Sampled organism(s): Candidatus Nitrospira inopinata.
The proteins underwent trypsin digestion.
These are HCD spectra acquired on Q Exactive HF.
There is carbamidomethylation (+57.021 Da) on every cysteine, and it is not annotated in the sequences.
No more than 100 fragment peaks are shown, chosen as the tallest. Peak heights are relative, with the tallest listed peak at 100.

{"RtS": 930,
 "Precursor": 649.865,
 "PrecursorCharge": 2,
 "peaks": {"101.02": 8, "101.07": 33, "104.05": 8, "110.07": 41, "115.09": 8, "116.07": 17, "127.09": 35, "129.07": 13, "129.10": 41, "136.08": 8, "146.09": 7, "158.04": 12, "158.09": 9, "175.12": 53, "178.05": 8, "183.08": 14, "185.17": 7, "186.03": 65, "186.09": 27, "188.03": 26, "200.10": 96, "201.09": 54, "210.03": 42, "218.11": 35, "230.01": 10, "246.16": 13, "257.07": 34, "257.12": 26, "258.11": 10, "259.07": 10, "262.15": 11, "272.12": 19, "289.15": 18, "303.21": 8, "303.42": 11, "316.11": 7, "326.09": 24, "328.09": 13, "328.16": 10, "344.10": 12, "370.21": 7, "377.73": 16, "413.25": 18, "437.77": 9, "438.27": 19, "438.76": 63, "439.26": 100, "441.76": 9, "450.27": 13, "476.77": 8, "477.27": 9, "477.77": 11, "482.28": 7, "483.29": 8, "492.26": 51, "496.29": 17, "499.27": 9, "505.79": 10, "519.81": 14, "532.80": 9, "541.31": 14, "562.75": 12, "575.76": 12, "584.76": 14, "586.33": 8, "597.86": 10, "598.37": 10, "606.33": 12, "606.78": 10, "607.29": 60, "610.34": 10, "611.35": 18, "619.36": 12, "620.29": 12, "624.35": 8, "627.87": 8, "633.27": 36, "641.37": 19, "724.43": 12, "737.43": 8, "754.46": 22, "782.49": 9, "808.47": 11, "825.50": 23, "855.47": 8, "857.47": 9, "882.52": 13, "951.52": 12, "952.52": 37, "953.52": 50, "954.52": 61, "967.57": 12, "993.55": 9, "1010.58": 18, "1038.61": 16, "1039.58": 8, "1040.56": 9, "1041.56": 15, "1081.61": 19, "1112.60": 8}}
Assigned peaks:
  218.11 y2
  289.15 y3
  641.37 b6
  754.46 b7
  377.73 b7²⁺
  825.50 b8
  413.25 b8²⁺
  882.52 b9
  441.76 b9²⁺
  1010.58 b10
  505.79 b10²⁺
  1081.61 b11
  541.31 b11²⁺
  200.10 y2-H2O
  201.09 y2-NH3
  272.12 y3-NH3
  496.29 b5-NH3
  624.35 b6-NH3
  737.43 b7-NH3
  808.47 b8-NH3
  993.55 b10-NH3
  532.80 b11-NH3²⁺
  101.07 imm Q
Peptide: KAAAK(carb)QLAGQAQA
Reliability: highly likely
PTMs: carbamylation on K5 | Theoretical neutral mass: 1297.7102 Da | Explained intensity: 25% | Bond coverage: 6 of 12 | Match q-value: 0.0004 | Source protein: Pyruvate:ferredoxin oxidoreductase, beta subunit (porB, A0A0S4KQ92) | Protein positions: 290-302 | Protein's organism: Candidatus Nitrospira | Observed mass: 1297.715 Da